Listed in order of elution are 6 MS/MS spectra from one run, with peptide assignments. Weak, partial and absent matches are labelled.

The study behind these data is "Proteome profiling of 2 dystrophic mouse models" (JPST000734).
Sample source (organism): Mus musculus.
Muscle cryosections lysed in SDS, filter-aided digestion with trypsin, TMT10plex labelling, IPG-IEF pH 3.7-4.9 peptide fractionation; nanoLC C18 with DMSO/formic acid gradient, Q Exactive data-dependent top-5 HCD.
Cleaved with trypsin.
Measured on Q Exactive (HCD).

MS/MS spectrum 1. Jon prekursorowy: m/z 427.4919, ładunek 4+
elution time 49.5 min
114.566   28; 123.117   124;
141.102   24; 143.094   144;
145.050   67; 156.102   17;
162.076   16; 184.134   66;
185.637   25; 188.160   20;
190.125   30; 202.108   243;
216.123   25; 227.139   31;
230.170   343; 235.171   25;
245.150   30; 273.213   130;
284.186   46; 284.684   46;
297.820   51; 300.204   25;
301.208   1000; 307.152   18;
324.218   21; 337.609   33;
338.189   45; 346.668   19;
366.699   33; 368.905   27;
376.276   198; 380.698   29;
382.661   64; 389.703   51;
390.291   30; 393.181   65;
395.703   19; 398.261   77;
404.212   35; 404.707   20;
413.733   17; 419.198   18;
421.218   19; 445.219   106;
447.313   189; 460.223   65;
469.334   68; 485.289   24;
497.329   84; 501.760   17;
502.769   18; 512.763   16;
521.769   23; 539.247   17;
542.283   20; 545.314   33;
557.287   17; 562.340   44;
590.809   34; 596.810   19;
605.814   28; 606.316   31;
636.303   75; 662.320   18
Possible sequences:
#1 (tmt)-APVPASELLDAK(tmt) with a calcium ion in place of two protons (+37.947 Da) (unlocalised), probability 90%
Taxon: Mus musculus; Neutral mass: 1705.938 Da
Peaks accounted for:
114.566   28 = none; 123.117   124 = none;
141.102   24 = none; 143.094   144 = none;
145.050   67 = none; 156.102   17 = none;
162.076   16 = none; 184.134   66 = none;
185.637   25 = none; 188.160   20 = none;
190.125   30 = none; 202.108   243 = none;
216.123   25 = none; 227.139   31 = none;
230.170   343 = intact tag; 235.171   25 = none;
245.150   30 = none; 273.213   130 = a1;
284.186   46 = none; 284.684   46 = none;
297.820   51 = none; 300.204   25 = none;
301.208   1000 = b1; 307.152   18 = none;
324.218   21 = none; 337.609   33 = none;
338.189   45 = none; 346.668   19 = none;
366.699   33 = none; 368.905   27 = none;
376.276   198 = y1; 380.698   29 = none;
382.661   64 = none; 389.703   51 = none;
390.291   30 = none; 393.181   65 = none;
395.703   19 = none; 398.261   77 = b2;
404.212   35 = none; 404.707   20 = none;
413.733   17 = none; 419.198   18 = none;
421.218   19 = none; 445.219   106 = none;
447.313   189 = y2; 460.223   65 = none;
469.334   68 = a3; 485.289   24 = none;
497.329   84 = b3; 501.760   17 = none;
502.769   18 = none; 512.763   16 = y7-H2O²⁺;
521.769   23 = y7²⁺; 539.247   17 = none;
542.283   20 = none; 545.314   33 = y3-NH3;
557.287   17 = y8²⁺; 562.340   44 = y3;
590.809   34 = none; 596.810   19 = y9-H2O²⁺;
605.814   28 = y9²⁺; 606.316   31 = y9²⁺ iso1;
636.303   75 = none; 662.320   18 = none

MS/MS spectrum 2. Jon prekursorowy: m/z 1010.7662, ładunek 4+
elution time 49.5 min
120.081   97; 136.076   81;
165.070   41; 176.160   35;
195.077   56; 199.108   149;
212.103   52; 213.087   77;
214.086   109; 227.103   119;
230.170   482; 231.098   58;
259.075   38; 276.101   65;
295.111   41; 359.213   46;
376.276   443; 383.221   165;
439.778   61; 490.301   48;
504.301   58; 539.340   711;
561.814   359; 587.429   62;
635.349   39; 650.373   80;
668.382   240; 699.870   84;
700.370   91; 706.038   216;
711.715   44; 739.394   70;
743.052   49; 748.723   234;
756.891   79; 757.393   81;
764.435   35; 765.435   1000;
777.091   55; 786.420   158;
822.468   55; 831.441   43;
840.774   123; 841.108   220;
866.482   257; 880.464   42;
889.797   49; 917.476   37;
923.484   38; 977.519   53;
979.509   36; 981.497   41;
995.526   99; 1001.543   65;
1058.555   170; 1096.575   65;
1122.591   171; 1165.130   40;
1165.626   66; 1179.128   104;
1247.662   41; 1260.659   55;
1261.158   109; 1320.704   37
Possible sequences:
#1 (tmt)-K(tmt)YQEDFENMK(tmt)DQIYFM(ox)QTETPEYK(tmt) as its M+2 isotope, probability 98%
Modifications: a TMT 6/10/11-plex tag on the N-terminus, a TMT 6/10/11-plex tag on K1, a TMT 6/10/11-plex tag on K10, oxidation on M16 and a TMT 6/10/11-plex tag on K24; Explained intensity: 85%; Neutral mass: 4039.036 Da (M+2 peak); Order not fixed by the main ion series: Y2-Q3, M9-D11, M16-Q17
Peaks accounted for:
120.081   97 = imm. F; 136.076   81 = imm. Y;
165.070   41 = none; 176.160   35 = none;
195.077   56 = none; 199.108   149 = internal TP;
212.103   52 = none; 213.087   77 = internal TE-H2O;
214.086   109 = none; 227.103   119 = internal PE;
230.170   482 = intact tag; 231.098   58 = internal TE;
259.075   38 = none; 276.101   65 = internal M(ox)Q;
295.111   41 = internal FM(ox); 359.213   46 = none;
376.276   443 = y1; 383.221   165 = y4²⁺;
439.778   61 = b3²⁺; 490.301   48 = none;
504.301   58 = b4²⁺; 539.340   711 = y2;
561.814   359 = b5²⁺; 587.429   62 = b1;
635.349   39 = b6²⁺; 650.373   80 = y3-H2O;
668.382   240 = y3; 699.870   84 = b7²⁺;
700.370   91 = b7²⁺ iso1; 706.038   216 = b11³⁺;
711.715   44 = none; 739.394   70 = none;
743.052   49 = none; 748.723   234 = b12³⁺;
756.891   79 = b8²⁺; 757.393   81 = b8²⁺ iso1;
764.435   35 = none; 765.435   1000 = y4;
777.091   55 = none; 786.420   158 = b13³⁺;
822.468   55 = none; 831.441   43 = none;
840.774   123 = b14³⁺; 841.108   220 = b14³⁺ iso1;
866.482   257 = y5; 880.464   42 = none;
889.797   49 = b15³⁺; 917.476   37 = none;
923.484   38 = none; 977.519   53 = y6-H2O;
979.509   36 = none; 981.497   41 = b17³⁺;
995.526   99 = y6; 1001.543   65 = none;
1058.555   170 = b11²⁺; 1096.575   65 = y7;
1122.591   171 = b12²⁺; 1165.130   40 = none;
1165.626   66 = none; 1179.128   104 = b13²⁺;
1247.662   41 = none; 1260.659   55 = b14²⁺;
1261.158   109 = b14²⁺ iso1; 1320.704   37 = none

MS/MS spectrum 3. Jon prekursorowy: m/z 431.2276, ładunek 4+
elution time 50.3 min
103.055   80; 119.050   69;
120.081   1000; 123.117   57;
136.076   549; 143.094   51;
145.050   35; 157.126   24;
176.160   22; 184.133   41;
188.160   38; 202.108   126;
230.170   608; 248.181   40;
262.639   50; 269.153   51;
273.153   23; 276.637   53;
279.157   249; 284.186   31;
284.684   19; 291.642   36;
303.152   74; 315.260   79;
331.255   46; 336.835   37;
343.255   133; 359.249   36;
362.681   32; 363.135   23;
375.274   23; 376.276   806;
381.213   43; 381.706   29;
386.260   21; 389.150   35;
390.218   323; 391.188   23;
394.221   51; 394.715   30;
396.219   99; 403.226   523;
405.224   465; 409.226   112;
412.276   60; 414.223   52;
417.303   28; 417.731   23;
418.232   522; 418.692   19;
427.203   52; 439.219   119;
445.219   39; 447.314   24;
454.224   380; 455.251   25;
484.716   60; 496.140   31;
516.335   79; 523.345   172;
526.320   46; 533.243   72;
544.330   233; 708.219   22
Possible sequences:
#1 (tmt)-ISNIPDEYFK(tmt) + a calcium ion in place of two protons (+37.947 Da) (site open), probability 90%
Taxon: Mus musculus; Neutral mass: 1720.881 Da
Peaks accounted for:
103.055   80 = none; 119.050   69 = none;
120.081   1000 = imm. F; 123.117   57 = none;
136.076   549 = imm. Y; 143.094   51 = none;
145.050   35 = none; 157.126   24 = none;
176.160   22 = none; 184.133   41 = none;
188.160   38 = none; 202.108   126 = none;
230.170   608 = intact tag; 248.181   40 = none;
262.639   50 = none; 269.153   51 = none;
273.153   23 = none; 276.637   53 = none;
279.157   249 = none; 284.186   31 = none;
284.684   19 = none; 291.642   36 = none;
303.152   74 = none; 315.260   79 = a1;
331.255   46 = none; 336.835   37 = none;
343.255   133 = b1; 359.249   36 = y1-NH3;
362.681   32 = none; 363.135   23 = none;
375.274   23 = none; 376.276   806 = y1;
381.213   43 = none; 381.706   29 = none;
386.260   21 = none; 389.150   35 = none;
390.218   323 = none; 391.188   23 = none;
394.221   51 = none; 394.715   30 = none;
396.219   99 = none; 403.226   523 = none;
405.224   465 = none; 409.226   112 = none;
412.276   60 = b2-H2O; 414.223   52 = none;
417.303   28 = none; 417.731   23 = none;
418.232   522 = none; 418.692   19 = y4-NH3²⁺;
427.203   52 = y4²⁺; 439.219   119 = none;
445.219   39 = none; 447.314   24 = none;
454.224   380 = none; 455.251   25 = none;
484.716   60 = y5²⁺; 496.140   31 = none;
516.335   79 = a3; 523.345   172 = y2;
526.320   46 = b3-H2O; 533.243   72 = y6²⁺;
544.330   233 = b3; 708.219   22 = none

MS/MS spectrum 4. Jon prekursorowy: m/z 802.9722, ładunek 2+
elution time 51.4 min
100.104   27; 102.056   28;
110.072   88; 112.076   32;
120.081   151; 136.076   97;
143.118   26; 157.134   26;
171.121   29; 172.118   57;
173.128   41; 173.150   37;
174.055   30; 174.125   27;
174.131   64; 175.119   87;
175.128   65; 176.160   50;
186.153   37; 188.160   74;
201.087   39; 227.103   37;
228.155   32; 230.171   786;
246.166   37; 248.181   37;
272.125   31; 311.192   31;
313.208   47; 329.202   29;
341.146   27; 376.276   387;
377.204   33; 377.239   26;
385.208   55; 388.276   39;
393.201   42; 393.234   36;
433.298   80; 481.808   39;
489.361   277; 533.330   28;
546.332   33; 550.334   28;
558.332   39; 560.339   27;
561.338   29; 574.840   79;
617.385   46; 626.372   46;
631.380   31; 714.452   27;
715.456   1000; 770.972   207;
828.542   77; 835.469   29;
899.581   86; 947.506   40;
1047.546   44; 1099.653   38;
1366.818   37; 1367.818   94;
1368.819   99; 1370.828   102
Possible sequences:
#1 (tmt)-M(diox)IAEAIPELK(tmt), probability 90%
Modifications: a TMT 6/10/11-plex tag on the N-terminus, dioxidation on M1 and a TMT 6/10/11-plex tag on K10; Explained intensity: 52%; Taxon: Mus musculus; Neutral mass: 1603.930 Da; Order not fixed by the main ion series: A3-E4, P7-E8
Peaks accounted for:
100.104   27 = none; 102.056   28 = imm. E;
110.072   88 = none; 112.076   32 = none;
120.081   151 = none; 136.076   97 = none;
143.118   26 = none; 157.134   26 = none;
171.121   29 = none; 172.118   57 = none;
173.128   41 = none; 173.150   37 = none;
174.055   30 = none; 174.125   27 = none;
174.131   64 = none; 175.119   87 = none;
175.128   65 = none; 176.160   50 = none;
186.153   37 = none; 188.160   74 = none;
201.087   39 = none; 227.103   37 = none;
228.155   32 = none; 230.171   786 = intact tag;
246.166   37 = none; 248.181   37 = none;
272.125   31 = internal AEA; 311.192   31 = none;
313.208   47 = none; 329.202   29 = none;
341.146   27 = none; 376.276   387 = y1;
377.204   33 = none; 377.239   26 = none;
385.208   55 = internal IAEA; 388.276   39 = none;
393.201   42 = b1; 393.234   36 = none;
433.298   80 = none; 481.808   39 = none;
489.361   277 = y2; 533.330   28 = none;
546.332   33 = none; 550.334   28 = y8²⁺;
558.332   39 = none; 560.339   27 = none;
561.338   29 = none; 574.840   79 = none;
617.385   46 = none; 626.372   46 = none;
631.380   31 = none; 714.452   27 = none;
715.456   1000 = y4; 770.972   207 = none;
828.542   77 = y5; 835.469   29 = none;
899.581   86 = y6; 947.506   40 = none;
1047.546   44 = none; 1099.653   38 = y8;
1366.818   37 = none; 1367.818   94 = none;
1368.819   99 = none; 1370.828   102 = none

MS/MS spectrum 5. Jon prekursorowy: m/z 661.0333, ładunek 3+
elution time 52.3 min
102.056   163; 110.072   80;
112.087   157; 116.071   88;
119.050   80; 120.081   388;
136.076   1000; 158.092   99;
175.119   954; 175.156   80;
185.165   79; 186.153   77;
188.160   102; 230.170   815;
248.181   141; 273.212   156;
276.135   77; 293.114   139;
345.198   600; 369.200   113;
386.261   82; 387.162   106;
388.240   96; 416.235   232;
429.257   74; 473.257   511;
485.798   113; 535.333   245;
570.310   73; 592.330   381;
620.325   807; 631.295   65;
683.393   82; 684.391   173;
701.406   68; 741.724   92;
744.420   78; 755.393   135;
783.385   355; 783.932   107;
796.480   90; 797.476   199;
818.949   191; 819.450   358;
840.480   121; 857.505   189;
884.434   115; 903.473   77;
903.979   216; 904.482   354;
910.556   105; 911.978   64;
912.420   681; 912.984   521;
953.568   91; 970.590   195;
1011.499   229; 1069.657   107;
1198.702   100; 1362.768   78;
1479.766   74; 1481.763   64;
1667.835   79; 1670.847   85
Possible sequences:
#1 (tmt)-DAGFYEVILK(tmt)D(-h2o)DR, probability 45%
#2 (tmt)-DAGFYEVILK(tmt)DD(-h2o)R, probability 45%
Taxon: Mus musculus; Neutral mass: 1980.078 Da
Peaks accounted for for the first candidate:
102.056   163 = imm. E; 110.072   80 = none;
112.087   157 = imm. R-NH3; 116.071   88 = none;
119.050   80 = none; 120.081   388 = imm. F;
136.076   1000 = imm. Y; 158.092   99 = y1-NH3;
175.119   954 = y1; 175.156   80 = none;
185.165   79 = none; 186.153   77 = none;
188.160   102 = none; 230.170   815 = intact tag;
248.181   141 = none; 273.212   156 = none;
276.135   77 = internal AGF; 293.114   139 = internal YE;
345.198   600 = b1; 369.200   113 = none;
386.261   82 = none; 387.162   106 = y3;
388.240   96 = a2; 416.235   232 = b2;
429.257   74 = y5²⁺; 473.257   511 = b3;
485.798   113 = y6²⁺; 535.333   245 = y7²⁺;
570.310   73 = internal K(tmt)D(-h2o)D; 592.330   381 = a4;
620.325   807 = b4; 631.295   65 = none;
683.393   82 = internal LK(tmt)D(-h2o)D; 684.391   173 = none;
701.406   68 = none; 741.724   92 = none;
744.420   78 = y4; 755.393   135 = a5;
783.385   355 = b5; 783.932   107 = none;
796.480   90 = none; 797.476   199 = none;
818.949   191 = y12²⁺; 819.450   358 = y12²⁺ iso1;
840.480   121 = y5-NH3; 857.505   189 = y5;
884.434   115 = none; 903.473   77 = none;
903.979   216 = none; 904.482   354 = none;
910.556   105 = none; 911.978   64 = none;
912.420   681 = none; 912.984   521 = none;
953.568   91 = y6-NH3; 970.590   195 = y6;
1011.499   229 = b7; 1069.657   107 = y7;
1198.702   100 = y8; 1362.768   78 = none;
1479.766   74 = none; 1481.763   64 = none;
1667.835   79 = none; 1670.847   85 = none

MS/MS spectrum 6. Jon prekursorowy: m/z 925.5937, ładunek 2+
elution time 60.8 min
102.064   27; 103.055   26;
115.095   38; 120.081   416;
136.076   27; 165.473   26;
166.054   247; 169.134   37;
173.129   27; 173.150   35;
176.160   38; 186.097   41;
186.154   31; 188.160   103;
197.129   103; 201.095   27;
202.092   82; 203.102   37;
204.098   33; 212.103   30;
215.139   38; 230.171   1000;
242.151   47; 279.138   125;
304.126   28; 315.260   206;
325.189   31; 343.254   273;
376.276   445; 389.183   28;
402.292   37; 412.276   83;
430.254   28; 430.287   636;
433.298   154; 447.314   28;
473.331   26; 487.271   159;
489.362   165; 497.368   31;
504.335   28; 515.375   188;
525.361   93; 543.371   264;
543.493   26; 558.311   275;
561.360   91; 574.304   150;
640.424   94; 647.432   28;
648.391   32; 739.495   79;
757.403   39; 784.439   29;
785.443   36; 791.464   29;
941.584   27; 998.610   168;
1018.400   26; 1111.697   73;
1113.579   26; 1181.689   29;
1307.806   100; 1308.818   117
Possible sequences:
#1 (tmt)-ISLPVIGLD(-h2o)ELLK(tmt), probability 75%
#2 (tmt)-ISLPVIGLDE(-h2o)LLK(tmt), probability 10%
Taxon: Mus musculus; Neutral mass: 1849.173 Da
Peaks accounted for for the first candidate:
102.064   27 = none; 103.055   26 = none;
115.095   38 = none; 120.081   416 = none;
136.076   27 = none; 165.473   26 = none;
166.054   247 = none; 169.134   37 = internal PV-CO;
173.129   27 = none; 173.150   35 = none;
176.160   38 = none; 186.097   41 = none;
186.154   31 = none; 188.160   103 = none;
197.129   103 = internal PV; 201.095   27 = none;
202.092   82 = none; 203.102   37 = none;
204.098   33 = none; 212.103   30 = none;
215.139   38 = none; 230.171   1000 = intact tag;
242.151   47 = none; 279.138   125 = none;
304.126   28 = none; 315.260   206 = a1;
325.189   31 = none; 343.254   273 = b1;
376.276   445 = y1; 389.183   28 = none;
402.292   37 = a2; 412.276   83 = b2-H2O;
430.254   28 = none; 430.287   636 = b2;
433.298   154 = none; 447.314   28 = none;
473.331   26 = none; 487.271   159 = none;
489.362   165 = y2; 497.368   31 = none;
504.335   28 = none; 515.375   188 = a3;
525.361   93 = b3-H2O; 543.371   264 = b3;
543.493   26 = none; 558.311   275 = none;
561.360   91 = none; 574.304   150 = none;
640.424   94 = b4; 647.432   28 = none;
648.391   32 = none; 739.495   79 = b5;
757.403   39 = none; 784.439   29 = none;
785.443   36 = none; 791.464   29 = none;
941.584   27 = y6; 998.610   168 = y7;
1018.400   26 = none; 1111.697   73 = y8;
1113.579   26 = none; 1181.689   29 = none;
1307.806   100 = y10; 1308.818   117 = y10 iso1